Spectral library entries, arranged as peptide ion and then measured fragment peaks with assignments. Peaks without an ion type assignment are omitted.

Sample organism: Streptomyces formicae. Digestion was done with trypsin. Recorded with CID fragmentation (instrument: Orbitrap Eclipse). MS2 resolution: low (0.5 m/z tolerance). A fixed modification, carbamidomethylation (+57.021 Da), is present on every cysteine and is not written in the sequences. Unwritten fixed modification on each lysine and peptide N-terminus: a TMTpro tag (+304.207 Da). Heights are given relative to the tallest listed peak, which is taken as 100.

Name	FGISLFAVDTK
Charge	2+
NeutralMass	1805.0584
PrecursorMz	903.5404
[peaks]
[424.31,6] [a1]
[451.35,29] [y1]
[452.30,35] [b1]
[509.37,20] [b2]
[552.34,93] [y2]
[594.45,18] [a3]
[622.42,43] [b3]
[667.42,51] [y3]
[668.39,7] [y3 13C]
[691.48,8] [b4-H2O]
[709.42,24] [b4]
[766.44,22] [y4]
[804.51,31] [b5-H2O]
[822.51,49] [b5]
[837.47,50] [y5]
[894.57,24] [precursor-H2O++]
[941.67,11] [a6]
[969.60,44] [b6]
[984.60,55] [y6]
[1040.62,52] [b7]
[1097.69,21] [y7]
[1098.59,7] [y7 13C]
[1139.70,62] [b8]
[1140.56,9] [b8 13C]
[1166.69,9] [y8-H2O]
[1184.73,71] [y8]
[1185.67,11] [y8 13C]
[1254.71,100] [b9]
[1297.77,12] [y9]
[1354.84,51] [y10]
END
P(correct): 0.99

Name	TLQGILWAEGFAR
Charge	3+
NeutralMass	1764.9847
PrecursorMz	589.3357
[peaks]
[175.12,3] [y1]
[246.17,11] [y2]
[352.73,8] [b4++]
[375.24,2] [y3-H2O]
[393.23,17] [y3]
[394.19,1] [y3 13C]
[409.24,53] [b5++]
[418.69,19] [y7++]
[450.25,48] [y4]
[465.78,93] [b6++]
[475.23,22] [y8++]
[531.87,2] [y9++]
[558.95,100] [b7++]
[560.26,5] [y10++]
[561.33,8] [y5-H2O]
[579.29,51] [y5]
[580.35,20] [y5 13C]
[594.35,16] [b8++]
[632.33,2] [y6-H2O]
[647.41,6] [b3]
[650.32,51] [y6]
[651.30,9] [y6 13C]
[658.84,31] [b9++]
[687.39,23] [b10++ or b4-NH3]
[704.39,22] [b4]
[705.41,4] [b4 13C]
[760.92,20] [b11++]
[796.60,29] [b12++]
[817.49,40] [b5]
[818.40,13] [b5 13C]
[836.42,61] [y7]
[837.42,19] [y7 13C]
[930.58,42] [b6]
[931.56,12] [b6 13C]
[949.47,18] [y8]
[950.43,7] [y8 13C]
[1116.54,3] [b7]
END
P(correct): 0.99